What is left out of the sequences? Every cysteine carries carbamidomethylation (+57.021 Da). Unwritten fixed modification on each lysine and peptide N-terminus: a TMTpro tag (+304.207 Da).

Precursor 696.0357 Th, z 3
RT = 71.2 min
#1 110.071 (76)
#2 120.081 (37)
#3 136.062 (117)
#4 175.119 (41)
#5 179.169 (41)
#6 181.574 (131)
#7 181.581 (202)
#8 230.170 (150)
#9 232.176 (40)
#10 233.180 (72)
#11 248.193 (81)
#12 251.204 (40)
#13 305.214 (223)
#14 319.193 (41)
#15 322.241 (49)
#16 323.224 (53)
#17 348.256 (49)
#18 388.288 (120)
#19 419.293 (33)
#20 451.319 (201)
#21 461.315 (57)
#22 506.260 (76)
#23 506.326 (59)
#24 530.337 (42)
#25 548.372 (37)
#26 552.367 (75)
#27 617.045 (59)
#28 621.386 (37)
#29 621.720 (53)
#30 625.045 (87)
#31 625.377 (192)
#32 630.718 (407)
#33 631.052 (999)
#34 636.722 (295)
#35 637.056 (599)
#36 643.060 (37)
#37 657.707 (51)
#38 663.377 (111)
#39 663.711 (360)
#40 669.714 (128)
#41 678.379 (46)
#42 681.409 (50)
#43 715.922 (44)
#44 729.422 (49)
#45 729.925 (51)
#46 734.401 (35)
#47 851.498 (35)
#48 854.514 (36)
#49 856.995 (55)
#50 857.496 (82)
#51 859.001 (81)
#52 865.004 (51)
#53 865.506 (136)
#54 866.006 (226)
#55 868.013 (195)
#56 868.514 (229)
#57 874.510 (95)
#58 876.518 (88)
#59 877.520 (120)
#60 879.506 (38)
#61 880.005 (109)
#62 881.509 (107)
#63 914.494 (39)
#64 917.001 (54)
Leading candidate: RS(+79.97)LS(+79.97)VERLETK (prob. 90%)
Modified residues: phosphorylation on S2 and phosphorylation on S4; Calculated mass: 2085.0882 Da; Share of listed intensity explained: 10%; Bond coverage: 4 of 10; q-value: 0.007; Protein match: Tyrosine-protein phosphatase non-receptor type 3 (Ptpn3, A2ALK8); Protein positions: 356-366; Protein's organism: Mus musculus; Order not fixed by the main ion series: S2-L8
Fragment annotation:
451.319: y1
552.367: y2
681.409: y3
461.315: b1
530.337: b2-H3PO4
663.377: prec-H3PO4 3+
305.214: intact tag

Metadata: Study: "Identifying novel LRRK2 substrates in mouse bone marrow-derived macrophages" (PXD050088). The sample analysed here came from Mus musculus. Cells lysed in urea buffer, reduced, alkylated, digested with LysC and trypsin, TMTpro 16-plex labelled and pooled. Phosphopeptides enriched by sequential metal oxide affinity chromatography (SMOAC), basic reversed-phase fractionated, analysed on an Orbitrap Eclipse with HCD MS2 or SPS MS3. Sample details: material: bone marrow-derived macrophages. The digesting enzyme was trypsin. How were the spectra acquired? On Orbitrap Eclipse, using HCD.